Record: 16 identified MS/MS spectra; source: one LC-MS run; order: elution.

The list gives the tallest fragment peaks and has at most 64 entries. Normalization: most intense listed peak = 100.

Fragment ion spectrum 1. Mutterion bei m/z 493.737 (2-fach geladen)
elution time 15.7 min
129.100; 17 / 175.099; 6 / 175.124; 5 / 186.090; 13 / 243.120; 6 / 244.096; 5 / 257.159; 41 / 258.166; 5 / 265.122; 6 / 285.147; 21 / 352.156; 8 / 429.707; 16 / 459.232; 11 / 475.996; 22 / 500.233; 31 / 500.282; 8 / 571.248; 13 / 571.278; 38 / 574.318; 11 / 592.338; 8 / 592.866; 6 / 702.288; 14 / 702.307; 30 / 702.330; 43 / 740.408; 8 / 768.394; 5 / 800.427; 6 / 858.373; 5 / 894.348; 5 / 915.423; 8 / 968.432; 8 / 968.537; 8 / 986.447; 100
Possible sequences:
  AGGVMAGMHR | firm, 99%
Modifications: none; Cleavages seen: 6 of 9; Measured neutral mass: 985.459 Da
Peak labels:
| m/z | ion |
|---|---|
| 186.090 | b3 |
| 429.707 | y8²⁺ |
| 500.233 | y4 |
| 571.278 | y5 |
| 702.307 | y6 |
| 915.423 | y9 |

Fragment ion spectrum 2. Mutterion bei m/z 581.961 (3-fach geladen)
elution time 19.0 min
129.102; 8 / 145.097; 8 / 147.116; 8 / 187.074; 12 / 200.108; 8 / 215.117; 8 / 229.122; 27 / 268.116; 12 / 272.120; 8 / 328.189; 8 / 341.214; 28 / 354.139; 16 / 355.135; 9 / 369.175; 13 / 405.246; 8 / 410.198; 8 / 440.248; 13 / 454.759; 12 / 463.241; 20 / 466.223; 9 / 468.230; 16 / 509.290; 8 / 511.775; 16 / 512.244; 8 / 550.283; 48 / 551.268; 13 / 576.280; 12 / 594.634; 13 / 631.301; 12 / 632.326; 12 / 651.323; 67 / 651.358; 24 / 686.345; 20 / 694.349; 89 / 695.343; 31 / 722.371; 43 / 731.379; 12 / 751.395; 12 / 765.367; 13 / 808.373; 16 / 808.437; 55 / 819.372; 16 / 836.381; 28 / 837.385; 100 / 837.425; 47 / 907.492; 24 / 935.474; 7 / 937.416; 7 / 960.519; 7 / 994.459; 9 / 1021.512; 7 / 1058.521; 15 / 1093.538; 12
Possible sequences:
  TLGHTQLGVDATSSTGAK | good, 90%
Modifications: none; Cleavages seen: 7 of 17; Protein: C2 domain-containing protein (T265_03149, A0A075A497); Taxon: Opisthorchis viverrini; Measured neutral mass: 1742.861 Da
Peak labels:
| m/z | ion |
|---|---|
| 129.102 | y1-H2O |
| 147.116 | y1 |
| 410.198 | y9-H2O²⁺ |
| 511.775 | b10²⁺ |
| 550.283 | y6 |
| 632.326 | b13-H2O²⁺ |
| 651.323 | y7 |
| 722.371 | y8 |
| 765.367 | y16²⁺ |
| 808.437 | b8 |
| 819.372 | y9-H2O |
| 837.385 | y9 |
| 907.492 | b9 |

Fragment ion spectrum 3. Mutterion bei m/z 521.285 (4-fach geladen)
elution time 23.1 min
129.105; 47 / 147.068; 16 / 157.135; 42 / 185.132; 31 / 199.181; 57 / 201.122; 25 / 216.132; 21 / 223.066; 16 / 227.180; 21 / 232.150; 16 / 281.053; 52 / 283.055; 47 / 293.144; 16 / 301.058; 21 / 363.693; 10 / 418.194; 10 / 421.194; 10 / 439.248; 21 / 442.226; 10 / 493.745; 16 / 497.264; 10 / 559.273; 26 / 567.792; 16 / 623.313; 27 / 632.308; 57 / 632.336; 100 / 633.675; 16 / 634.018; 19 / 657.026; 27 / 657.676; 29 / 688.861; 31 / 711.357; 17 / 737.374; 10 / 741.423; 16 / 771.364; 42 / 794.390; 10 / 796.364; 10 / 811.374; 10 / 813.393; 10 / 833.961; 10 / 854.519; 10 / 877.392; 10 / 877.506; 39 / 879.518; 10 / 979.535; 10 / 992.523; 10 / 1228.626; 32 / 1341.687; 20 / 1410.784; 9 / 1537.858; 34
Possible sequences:
  IAMTKPVLIESKPDPESAR | good, 90%
Modifications: none; Cleavages seen: 6 of 18; Measured neutral mass: 2081.111 Da
Peak labels:
| m/z | ion |
|---|---|
| 157.135 | a2 |
| 493.745 | y9²⁺ |
| 559.273 | y5 |
| 657.026 | y18³⁺ |
| 741.423 | b7 |
| 771.364 | y7 |
| 854.519 | b8 |
| 1228.626 | y11 |
| 1341.687 | y12 |

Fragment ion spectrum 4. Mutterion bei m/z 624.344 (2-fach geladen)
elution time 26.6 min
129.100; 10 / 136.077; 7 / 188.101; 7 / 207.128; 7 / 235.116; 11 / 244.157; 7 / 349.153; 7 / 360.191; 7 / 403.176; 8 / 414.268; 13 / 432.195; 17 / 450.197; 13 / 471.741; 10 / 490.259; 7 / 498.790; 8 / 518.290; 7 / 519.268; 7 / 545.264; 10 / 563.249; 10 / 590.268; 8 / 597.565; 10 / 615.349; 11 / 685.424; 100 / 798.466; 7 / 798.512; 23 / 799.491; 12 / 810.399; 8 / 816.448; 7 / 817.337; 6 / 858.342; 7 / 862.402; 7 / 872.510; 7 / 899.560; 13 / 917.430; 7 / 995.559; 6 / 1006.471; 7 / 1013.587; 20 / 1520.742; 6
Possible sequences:
  YANTIGLTPGLK | good, 90%
Modifications: none; Cleavages seen: 5 of 11; Protein: Glutamate dehydrogenase (T265_01567, A0A075A9C9); Taxon: Opisthorchis viverrini; Measured neutral mass: 1246.673 Da
Peak labels:
| m/z | ion |
|---|---|
| 136.077 | immonium Y |
| 349.153 | b3 |
| 414.268 | y4 |
| 432.195 | b4-H2O |
| 450.197 | b4 |
| 498.790 | y10-NH3²⁺ |
| 545.264 | b5-H2O |
| 615.349 | parent-H2O²⁺ |
| 685.424 | y7 |
| 798.512 | y8 |
| 899.560 | y9 |
| 1013.587 | y10 |

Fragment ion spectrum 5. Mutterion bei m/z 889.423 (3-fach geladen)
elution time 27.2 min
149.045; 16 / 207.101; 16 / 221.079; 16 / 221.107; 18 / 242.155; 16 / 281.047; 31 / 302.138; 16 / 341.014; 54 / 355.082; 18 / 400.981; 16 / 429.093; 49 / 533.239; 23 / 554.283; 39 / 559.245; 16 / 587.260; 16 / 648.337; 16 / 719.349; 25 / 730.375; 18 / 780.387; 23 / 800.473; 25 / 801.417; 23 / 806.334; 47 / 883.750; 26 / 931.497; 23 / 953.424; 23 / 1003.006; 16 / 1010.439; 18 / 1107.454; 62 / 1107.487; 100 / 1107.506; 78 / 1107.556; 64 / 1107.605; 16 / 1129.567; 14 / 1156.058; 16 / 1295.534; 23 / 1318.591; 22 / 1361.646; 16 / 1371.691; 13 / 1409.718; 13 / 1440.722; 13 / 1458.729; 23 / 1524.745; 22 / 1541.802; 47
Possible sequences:
  LGADGTM(ox)LRPTIESTPGFSASADAER | good, 90%
Modifications: oxidation on M7; Cleavages seen: 7 of 25; Protein: Annexin (T265_08894, A0A074ZC71); Taxon: Opisthorchis viverrini; Measured neutral mass: 2665.247 Da
Peak labels:
| m/z | ion |
|---|---|
| 780.387 | b15²⁺ |
| 883.750 | parent-NH3³⁺ |
| 953.424 | y9 |
| 1003.006 | y19²⁺ |
| 1010.439 | y10 |
| 1107.506 | y11 |
| 1129.567 | b11 |
| 1371.691 | b13 |
| 1440.722 | b14-H2O |
| 1458.729 | b14 |

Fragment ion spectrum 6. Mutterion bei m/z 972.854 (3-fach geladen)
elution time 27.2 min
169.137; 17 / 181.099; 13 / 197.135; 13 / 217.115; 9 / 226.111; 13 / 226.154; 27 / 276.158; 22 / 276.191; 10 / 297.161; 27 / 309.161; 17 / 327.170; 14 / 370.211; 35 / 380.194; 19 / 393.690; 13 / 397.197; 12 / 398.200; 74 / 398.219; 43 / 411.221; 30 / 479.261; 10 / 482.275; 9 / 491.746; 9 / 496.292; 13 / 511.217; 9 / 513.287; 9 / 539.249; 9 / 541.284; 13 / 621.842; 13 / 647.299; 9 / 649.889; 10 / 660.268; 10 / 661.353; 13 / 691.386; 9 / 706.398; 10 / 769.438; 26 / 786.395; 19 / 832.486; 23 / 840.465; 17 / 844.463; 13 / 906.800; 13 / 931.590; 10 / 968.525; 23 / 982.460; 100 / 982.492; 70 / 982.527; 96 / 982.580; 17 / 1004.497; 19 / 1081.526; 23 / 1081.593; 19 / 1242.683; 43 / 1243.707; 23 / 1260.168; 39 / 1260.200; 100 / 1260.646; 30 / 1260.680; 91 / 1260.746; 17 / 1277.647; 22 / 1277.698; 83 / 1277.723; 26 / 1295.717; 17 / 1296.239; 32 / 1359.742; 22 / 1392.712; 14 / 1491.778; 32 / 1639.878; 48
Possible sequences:
  TPQAPPVANQPKPVVDPVVPVPSNPDTR | good, 90%
Modifications: none; Cleavages seen: 12 of 27; Protein: Uncharacterized protein (X801_08048, A0A1S8WNZ4); Taxon: Opisthorchis viverrini; Measured neutral mass: 2915.540 Da
Peak labels:
| m/z | ion |
|---|---|
| 181.099 | b2-H2O |
| 309.161 | b3-H2O |
| 327.170 | b3 |
| 370.211 | a4 |
| 380.194 | b4-H2O |
| 393.690 | y7²⁺ |
| 398.200 | b4 |
| 411.221 | int(PVVD) |
| 479.261 | int(PPVAN) |
| 491.746 | y9²⁺ |
| 511.217 | int(PSNPD) |
| 541.284 | y10²⁺ |
| 691.386 | b7 |
| 844.463 | y16²⁺ |
| 982.492 | y9 |
| 1004.497 | b10 |
| 1260.200 | y24²⁺ |
| 1260.646 | y12-NH3 |
| 1277.698 | y12 |
| 1295.717 | y25²⁺ |
| 1359.742 | y26²⁺ |
| 1392.712 | y13 |
| 1491.778 | y14 |
| 1639.878 | b16 |

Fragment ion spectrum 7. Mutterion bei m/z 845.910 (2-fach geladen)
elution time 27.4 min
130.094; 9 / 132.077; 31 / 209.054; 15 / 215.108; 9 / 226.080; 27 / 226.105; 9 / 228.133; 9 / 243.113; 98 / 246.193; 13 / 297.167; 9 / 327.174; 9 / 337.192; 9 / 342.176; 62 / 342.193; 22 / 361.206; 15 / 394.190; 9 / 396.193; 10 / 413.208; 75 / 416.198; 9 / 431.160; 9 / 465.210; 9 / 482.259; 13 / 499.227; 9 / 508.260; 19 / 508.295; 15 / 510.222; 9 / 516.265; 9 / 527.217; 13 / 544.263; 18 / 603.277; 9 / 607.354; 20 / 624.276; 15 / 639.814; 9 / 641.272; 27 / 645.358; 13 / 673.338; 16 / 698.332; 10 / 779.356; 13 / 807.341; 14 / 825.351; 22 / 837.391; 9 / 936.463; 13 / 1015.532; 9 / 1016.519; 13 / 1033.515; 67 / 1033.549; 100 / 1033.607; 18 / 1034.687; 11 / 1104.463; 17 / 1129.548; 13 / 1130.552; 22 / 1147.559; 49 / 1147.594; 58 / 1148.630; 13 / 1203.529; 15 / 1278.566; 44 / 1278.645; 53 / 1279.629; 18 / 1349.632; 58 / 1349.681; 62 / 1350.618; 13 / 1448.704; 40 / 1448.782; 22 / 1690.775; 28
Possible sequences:
  NQVAMNPNNTVFDVK | firm, 99%
Modifications: none; Cleavages seen: 8 of 14; Measured neutral mass: 1689.805 Da
Peak labels:
| m/z | ion |
|---|---|
| 215.108 | a2 |
| 226.080 | b2-NH3 |
| 228.133 | int(QV) |
| 243.113 | b2 |
| 342.176 | b3 |
| 361.206 | y3 |
| 396.193 | b4-NH3 |
| 413.208 | b4 |
| 508.260 | y9-H2O²⁺ |
| 527.217 | b5-NH3 |
| 544.263 | b5 |
| 607.354 | y5 |
| 639.814 | y11²⁺ |
| 641.272 | b6-NH3 |
| 837.391 | parent-NH3²⁺ |
| 936.463 | y8 |
| 1015.532 | y9-H2O |
| 1016.519 | y9-NH3 |
| 1033.515 | y9 |
| 1129.548 | y10-H2O |
| 1130.552 | y10-NH3 |
| 1147.559 | y10 |
| 1349.632 | y12 |
| 1448.704 | y13 |

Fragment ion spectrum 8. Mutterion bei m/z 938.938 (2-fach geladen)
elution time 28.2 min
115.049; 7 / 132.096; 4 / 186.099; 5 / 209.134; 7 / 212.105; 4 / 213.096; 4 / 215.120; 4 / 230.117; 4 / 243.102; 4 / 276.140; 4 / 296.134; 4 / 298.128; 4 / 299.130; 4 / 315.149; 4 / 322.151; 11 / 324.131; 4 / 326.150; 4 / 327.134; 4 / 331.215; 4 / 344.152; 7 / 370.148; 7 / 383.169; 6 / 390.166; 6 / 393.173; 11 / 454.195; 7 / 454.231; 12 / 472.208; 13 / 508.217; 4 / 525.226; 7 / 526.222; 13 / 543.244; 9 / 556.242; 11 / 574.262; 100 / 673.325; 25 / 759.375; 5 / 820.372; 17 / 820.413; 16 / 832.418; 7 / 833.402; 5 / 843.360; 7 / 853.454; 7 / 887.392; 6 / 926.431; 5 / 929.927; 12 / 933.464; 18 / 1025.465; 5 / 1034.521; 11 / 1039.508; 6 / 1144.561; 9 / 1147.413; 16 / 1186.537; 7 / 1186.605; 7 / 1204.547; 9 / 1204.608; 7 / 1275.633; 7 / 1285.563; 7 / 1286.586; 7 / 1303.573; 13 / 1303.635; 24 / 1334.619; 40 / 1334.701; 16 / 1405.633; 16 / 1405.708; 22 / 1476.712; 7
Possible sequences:
  GGQTGAAGDQTLFVPSHAY | firm, 99%
Modifications: none; Cleavages seen: 12 of 18; Measured neutral mass: 1875.861 Da
Peak labels:
| m/z | ion |
|---|---|
| 115.049 | b2 |
| 243.102 | b3 |
| 296.134 | int(SHA) |
| 326.150 | b4-H2O |
| 327.134 | b4-NH3 |
| 344.152 | b4 |
| 383.169 | b5-H2O |
| 390.166 | y3 |
| 454.195 | b6-H2O |
| 472.208 | b6 |
| 525.226 | b7-H2O |
| 526.222 | b7-NH3 |
| 543.244 | b7 |
| 556.242 | y5-H2O |
| 574.262 | y5 |
| 673.325 | y6 |
| 820.413 | y7 |
| 843.360 | b10 |
| 929.927 | parent-H2O²⁺ |
| 933.464 | y8 |
| 1034.521 | y9 |
| 1144.561 | y10-H2O |
| 1186.537 | b13-H2O |
| 1204.547 | b13 |
| 1286.586 | b14-NH3 |
| 1303.635 | b14 |
| 1334.619 | y12 |
| 1405.633 | y13 |
| 1476.712 | y14 |

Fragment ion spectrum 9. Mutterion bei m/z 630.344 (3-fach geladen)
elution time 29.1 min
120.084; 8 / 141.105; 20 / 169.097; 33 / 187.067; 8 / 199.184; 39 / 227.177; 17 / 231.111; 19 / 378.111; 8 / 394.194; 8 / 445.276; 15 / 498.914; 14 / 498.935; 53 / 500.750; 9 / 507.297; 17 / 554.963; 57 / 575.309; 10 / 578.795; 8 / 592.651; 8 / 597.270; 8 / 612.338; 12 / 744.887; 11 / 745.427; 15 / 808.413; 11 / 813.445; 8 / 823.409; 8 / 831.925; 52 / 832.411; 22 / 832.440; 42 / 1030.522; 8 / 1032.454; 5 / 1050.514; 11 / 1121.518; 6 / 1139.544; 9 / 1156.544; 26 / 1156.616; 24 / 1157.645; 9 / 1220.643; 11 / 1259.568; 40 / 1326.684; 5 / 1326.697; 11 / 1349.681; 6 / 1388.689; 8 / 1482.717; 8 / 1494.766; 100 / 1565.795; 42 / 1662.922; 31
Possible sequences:
  LLPAPAGIPNHFTDAVQK | good, 90%
Modifications: none; Cleavages seen: 8 of 17; Measured neutral mass: 1888.010 Da
Peak labels:
| m/z | ion |
|---|---|
| 199.184 | a2 |
| 227.177 | b2 |
| 445.276 | y4 |
| 578.795 | y10²⁺ |
| 592.651 | y17³⁺ |
| 808.413 | y7 |
| 823.409 | y16-NH3²⁺ |
| 831.925 | y16²⁺ |
| 1139.544 | y10-NH3 |
| 1326.684 | y12 |
| 1494.766 | y14 |
| 1565.795 | y15 |

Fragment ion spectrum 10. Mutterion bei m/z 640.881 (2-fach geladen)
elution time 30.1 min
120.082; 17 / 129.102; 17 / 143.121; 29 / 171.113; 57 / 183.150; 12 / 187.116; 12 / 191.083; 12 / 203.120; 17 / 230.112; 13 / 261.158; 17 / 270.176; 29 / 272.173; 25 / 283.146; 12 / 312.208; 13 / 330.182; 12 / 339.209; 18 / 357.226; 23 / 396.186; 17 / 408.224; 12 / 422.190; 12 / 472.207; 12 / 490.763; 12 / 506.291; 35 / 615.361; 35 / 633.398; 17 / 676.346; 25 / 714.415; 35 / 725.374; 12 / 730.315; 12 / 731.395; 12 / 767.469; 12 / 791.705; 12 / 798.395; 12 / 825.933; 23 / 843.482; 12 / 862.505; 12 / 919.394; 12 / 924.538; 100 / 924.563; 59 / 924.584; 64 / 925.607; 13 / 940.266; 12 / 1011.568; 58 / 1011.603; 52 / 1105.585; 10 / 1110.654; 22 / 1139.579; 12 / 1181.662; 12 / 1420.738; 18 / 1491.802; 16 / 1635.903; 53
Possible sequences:
  VAVSPIVTLEPR | firm, 99%
Modifications: none; Cleavages seen: 6 of 11; Measured neutral mass: 1279.747 Da
Peak labels:
| m/z | ion |
|---|---|
| 143.121 | a2 |
| 171.113 | b2 |
| 270.176 | b3 |
| 272.173 | y2 |
| 339.209 | b4-H2O |
| 506.291 | y9²⁺ |
| 714.415 | y6 |
| 767.469 | b8 |
| 924.563 | y8 |
| 1011.568 | y9 |
| 1110.654 | y10 |

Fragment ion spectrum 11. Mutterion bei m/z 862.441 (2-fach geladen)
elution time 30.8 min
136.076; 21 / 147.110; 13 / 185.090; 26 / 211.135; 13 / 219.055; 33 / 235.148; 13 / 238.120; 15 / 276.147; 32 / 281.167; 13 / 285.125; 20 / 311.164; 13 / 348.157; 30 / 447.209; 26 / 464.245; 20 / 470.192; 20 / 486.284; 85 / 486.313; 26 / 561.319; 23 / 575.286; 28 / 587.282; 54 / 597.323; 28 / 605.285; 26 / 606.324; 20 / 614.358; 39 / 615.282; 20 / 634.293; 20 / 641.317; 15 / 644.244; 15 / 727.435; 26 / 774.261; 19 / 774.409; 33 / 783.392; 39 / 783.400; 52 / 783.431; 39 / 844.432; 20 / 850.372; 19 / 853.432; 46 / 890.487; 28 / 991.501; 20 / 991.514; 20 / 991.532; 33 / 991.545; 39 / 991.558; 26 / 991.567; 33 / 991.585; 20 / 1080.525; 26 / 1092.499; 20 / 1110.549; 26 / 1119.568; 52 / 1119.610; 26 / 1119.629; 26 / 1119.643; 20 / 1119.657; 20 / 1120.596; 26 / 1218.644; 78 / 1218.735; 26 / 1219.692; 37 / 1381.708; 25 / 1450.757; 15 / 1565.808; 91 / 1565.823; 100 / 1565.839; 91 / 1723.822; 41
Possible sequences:
  GTPSYVQTYIQPLEK | firm, 99%
Modifications: none; Cleavages seen: 8 of 14; Measured neutral mass: 1722.867 Da
Peak labels:
| m/z | ion |
|---|---|
| 136.076 | immonium Y |
| 147.110 | y1 |
| 238.120 | b3-H2O |
| 348.157 | int(PSY) |
| 486.284 | y4 |
| 575.286 | int(PSYVQ) |
| 587.282 | b6-H2O |
| 597.323 | y5-NH3 |
| 605.285 | b6 |
| 614.358 | y5 |
| 727.435 | y6 |
| 774.409 | y13-H2O²⁺ |
| 783.400 | y13²⁺ |
| 853.432 | parent-H2O²⁺ |
| 890.487 | y7 |
| 991.545 | y8 |
| 1110.549 | b10 |
| 1119.610 | y9 |
| 1450.757 | y12-H2O |
| 1565.823 | y13 |

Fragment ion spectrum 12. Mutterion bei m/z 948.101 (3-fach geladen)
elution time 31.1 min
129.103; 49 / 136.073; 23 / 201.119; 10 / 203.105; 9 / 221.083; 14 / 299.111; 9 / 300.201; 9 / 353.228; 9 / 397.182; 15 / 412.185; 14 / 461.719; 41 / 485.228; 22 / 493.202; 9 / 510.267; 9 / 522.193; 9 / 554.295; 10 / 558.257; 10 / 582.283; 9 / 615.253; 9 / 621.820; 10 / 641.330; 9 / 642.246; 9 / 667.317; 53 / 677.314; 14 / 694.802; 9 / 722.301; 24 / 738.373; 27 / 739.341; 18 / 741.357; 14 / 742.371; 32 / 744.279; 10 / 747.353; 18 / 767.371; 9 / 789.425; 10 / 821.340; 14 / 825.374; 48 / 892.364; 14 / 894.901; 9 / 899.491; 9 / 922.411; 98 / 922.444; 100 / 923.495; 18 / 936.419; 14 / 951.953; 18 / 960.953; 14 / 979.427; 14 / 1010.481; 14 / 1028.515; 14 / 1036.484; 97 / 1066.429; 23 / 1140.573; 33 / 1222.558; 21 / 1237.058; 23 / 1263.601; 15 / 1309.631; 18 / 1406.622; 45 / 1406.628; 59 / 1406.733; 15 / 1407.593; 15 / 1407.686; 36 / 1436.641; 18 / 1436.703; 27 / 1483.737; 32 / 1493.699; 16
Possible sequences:
  ELKPPSDGFGYASSPSWNPSAGFNSSR | good, 90%
Modifications: none; Cleavages seen: 10 of 26; Measured neutral mass: 2841.281 Da
Peak labels:
| m/z | ion |
|---|---|
| 136.073 | immonium Y |
| 461.719 | y9²⁺ |
| 667.317 | y6 |
| 747.353 | y14²⁺ |
| 767.371 | b15²⁺ |
| 825.374 | y8 |
| 894.901 | b17-H2O²⁺ |
| 922.444 | y9 |
| 936.419 | y18²⁺ |
| 951.953 | b18-H2O²⁺ |
| 960.953 | b18²⁺ |
| 1010.481 | b10-H2O |
| 1028.515 | b10 |
| 1036.484 | y10 |
| 1222.558 | y11 |
| 1406.628 | y13 |
| 1436.641 | b14 |
| 1493.699 | y14 |

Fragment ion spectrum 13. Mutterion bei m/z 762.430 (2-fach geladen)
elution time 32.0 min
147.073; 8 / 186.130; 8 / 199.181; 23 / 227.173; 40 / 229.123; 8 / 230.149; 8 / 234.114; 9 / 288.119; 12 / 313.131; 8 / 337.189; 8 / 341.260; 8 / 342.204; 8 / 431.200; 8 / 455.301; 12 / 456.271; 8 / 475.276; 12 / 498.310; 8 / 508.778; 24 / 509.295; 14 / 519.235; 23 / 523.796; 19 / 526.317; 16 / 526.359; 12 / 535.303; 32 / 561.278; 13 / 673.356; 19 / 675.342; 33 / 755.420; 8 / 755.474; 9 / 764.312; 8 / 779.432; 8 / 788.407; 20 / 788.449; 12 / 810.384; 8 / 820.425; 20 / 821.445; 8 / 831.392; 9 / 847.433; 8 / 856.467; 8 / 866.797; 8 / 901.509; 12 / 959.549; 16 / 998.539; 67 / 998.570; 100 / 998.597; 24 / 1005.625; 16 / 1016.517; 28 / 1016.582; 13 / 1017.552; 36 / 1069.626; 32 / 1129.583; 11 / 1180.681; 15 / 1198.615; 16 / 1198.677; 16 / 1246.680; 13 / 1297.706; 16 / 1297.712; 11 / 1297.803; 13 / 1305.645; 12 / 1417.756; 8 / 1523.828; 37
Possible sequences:
  LLVEAPLLRPSTSQ | good, 90%
Modifications: none; Cleavages seen: 6 of 13; Measured neutral mass: 1522.845 Da
Peak labels:
| m/z | ion |
|---|---|
| 199.181 | a2 |
| 227.173 | b2 |
| 342.204 | int(LVE) |
| 519.235 | y5 |
| 526.317 | b5 |
| 535.303 | y10²⁺ |
| 675.342 | y6 |
| 901.509 | y8 |
| 998.570 | y9 |
| 1297.712 | y12 |

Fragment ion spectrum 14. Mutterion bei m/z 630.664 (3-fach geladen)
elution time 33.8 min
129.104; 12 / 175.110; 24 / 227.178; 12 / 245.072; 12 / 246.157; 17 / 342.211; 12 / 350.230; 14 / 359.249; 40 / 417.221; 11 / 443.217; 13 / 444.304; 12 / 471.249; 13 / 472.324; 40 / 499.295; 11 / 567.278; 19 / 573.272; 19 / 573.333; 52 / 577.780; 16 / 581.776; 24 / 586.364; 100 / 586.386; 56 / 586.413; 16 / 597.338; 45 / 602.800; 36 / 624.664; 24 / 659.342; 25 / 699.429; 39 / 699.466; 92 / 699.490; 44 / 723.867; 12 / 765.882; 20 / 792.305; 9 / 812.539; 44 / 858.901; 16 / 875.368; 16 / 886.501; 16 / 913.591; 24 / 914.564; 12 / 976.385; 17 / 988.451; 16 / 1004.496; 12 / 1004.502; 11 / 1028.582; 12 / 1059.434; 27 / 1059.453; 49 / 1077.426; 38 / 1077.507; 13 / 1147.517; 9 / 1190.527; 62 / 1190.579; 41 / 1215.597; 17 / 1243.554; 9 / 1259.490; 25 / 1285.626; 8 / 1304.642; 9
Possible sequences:
  AMKGAGTDEDTLINILAR selected as M+1 | good, 90%
Modifications: none; Cleavages seen: 7 of 17; Measured neutral mass: 1888.970 Da (M+1 peak)
Peak labels:
| m/z | ion |
|---|---|
| 246.157 | y2 |
| 342.211 | y3-NH3 |
| 350.230 | y6²⁺ |
| 472.324 | y4 |
| 586.364 | y5 |
| 624.664 | parent-NH3³⁺ |
| 765.882 | b15²⁺ |
| 812.539 | y7 |
| 913.591 | y8 |
| 976.385 | b10 |
| 1059.434 | b11-H2O |
| 1190.527 | b12 |
| 1285.626 | b13-H2O |

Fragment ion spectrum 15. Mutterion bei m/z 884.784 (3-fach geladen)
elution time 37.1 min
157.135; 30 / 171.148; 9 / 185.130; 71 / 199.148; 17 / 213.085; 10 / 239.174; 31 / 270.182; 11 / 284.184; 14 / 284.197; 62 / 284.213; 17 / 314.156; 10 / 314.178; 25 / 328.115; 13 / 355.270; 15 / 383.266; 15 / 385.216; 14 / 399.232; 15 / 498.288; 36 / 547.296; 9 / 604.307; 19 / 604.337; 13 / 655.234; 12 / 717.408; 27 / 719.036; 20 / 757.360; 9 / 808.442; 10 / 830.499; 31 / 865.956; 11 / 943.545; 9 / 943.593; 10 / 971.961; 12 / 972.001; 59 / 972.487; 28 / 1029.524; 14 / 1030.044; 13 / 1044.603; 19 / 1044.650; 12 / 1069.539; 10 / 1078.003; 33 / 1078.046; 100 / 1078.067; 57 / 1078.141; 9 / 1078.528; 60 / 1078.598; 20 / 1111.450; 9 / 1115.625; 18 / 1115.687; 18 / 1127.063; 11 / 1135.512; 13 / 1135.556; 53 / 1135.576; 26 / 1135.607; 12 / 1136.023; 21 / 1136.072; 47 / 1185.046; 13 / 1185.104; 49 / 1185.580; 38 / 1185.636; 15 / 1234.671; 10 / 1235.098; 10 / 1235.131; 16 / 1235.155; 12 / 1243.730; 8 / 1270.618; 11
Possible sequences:
  IAVVDPDPDDDEQKATIIIGLMQR | firm, 99%
Modifications: none; Cleavages seen: 13 of 23; Measured neutral mass: 2651.330 Da
Peak labels:
| m/z | ion |
|---|---|
| 157.135 | a2 |
| 185.130 | b2 |
| 270.182 | int(AVV) |
| 284.197 | b3 |
| 328.115 | int(DPD) |
| 355.270 | a4 |
| 383.266 | b4 |
| 498.288 | b5 |
| 547.296 | y4 |
| 717.408 | y6 |
| 808.442 | y14²⁺ |
| 830.499 | y7 |
| 865.956 | y15²⁺ |
| 943.593 | y8 |
| 972.001 | y17²⁺ |
| 1029.524 | y18²⁺ |
| 1044.603 | y9 |
| 1069.539 | y19-NH3²⁺ |
| 1078.046 | y19²⁺ |
| 1135.556 | y20²⁺ |
| 1185.104 | y21²⁺ |

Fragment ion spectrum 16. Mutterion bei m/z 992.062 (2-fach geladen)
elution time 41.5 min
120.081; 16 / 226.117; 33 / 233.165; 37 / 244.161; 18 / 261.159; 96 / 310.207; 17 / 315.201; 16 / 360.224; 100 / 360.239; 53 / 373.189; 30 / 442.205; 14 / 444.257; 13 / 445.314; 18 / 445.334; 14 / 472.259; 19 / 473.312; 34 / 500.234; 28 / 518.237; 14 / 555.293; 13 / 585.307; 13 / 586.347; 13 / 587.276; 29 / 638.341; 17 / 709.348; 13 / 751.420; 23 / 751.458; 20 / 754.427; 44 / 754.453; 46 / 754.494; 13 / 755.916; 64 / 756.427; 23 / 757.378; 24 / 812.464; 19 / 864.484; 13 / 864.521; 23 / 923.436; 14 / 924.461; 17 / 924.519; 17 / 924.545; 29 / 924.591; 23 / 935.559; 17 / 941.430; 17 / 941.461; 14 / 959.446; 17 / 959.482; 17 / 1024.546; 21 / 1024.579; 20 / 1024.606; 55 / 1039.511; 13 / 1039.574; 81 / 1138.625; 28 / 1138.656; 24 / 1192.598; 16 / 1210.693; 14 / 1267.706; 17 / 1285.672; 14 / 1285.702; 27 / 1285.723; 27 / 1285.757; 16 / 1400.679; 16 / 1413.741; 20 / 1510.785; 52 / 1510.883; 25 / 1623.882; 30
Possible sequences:
  FIVLPQFVDGLPATGLAPK | firm, 99%
Modifications: none; Cleavages seen: 10 of 18; Measured neutral mass: 1982.109 Da
Peak labels:
| m/z | ion |
|---|---|
| 120.081 | immonium F |
| 233.165 | a2 |
| 261.159 | b2 |
| 315.201 | y3 |
| 360.224 | b3 |
| 373.189 | int(PQF) |
| 445.314 | a4 |
| 473.312 | b4 |
| 586.347 | y6 |
| 754.453 | y8 |
| 755.916 | y15²⁺ |
| 812.464 | y16²⁺ |
| 924.545 | y10 |
| 1039.574 | y11 |
| 1138.656 | y12 |
| 1267.706 | y13-H2O |
| 1285.723 | y13 |
| 1623.882 | y16 |

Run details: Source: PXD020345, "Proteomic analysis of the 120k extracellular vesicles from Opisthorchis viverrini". Species of origin: Opisthorchis viverrini. Conditions of this sample: material: 120k extracellular vesicles from adult worm excretory/secretory products; medium: RPMI 1640 with 1% glucose; extract: surface peptides (trypsin shaving). Proteolysis: trypsin. The experiment used TripleTOF 6600 as its mass spectrometer.